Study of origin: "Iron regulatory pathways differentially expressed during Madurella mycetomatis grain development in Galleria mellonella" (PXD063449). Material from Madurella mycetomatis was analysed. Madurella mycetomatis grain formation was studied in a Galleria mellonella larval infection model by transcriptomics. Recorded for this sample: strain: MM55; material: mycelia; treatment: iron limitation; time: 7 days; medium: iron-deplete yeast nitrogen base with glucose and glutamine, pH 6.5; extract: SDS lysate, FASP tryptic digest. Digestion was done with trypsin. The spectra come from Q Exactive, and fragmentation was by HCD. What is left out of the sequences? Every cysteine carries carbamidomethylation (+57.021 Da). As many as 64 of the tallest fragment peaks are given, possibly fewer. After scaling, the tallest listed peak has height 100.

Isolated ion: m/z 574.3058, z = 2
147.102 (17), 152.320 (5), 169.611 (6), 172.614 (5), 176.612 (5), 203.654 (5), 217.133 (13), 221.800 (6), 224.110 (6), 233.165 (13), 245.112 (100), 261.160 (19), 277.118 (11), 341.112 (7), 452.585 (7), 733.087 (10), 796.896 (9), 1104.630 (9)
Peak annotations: y2 +PE (245.112) | b2 +FI (261.160) | a2 (233.165)
ID: FIACVRRPE, 40%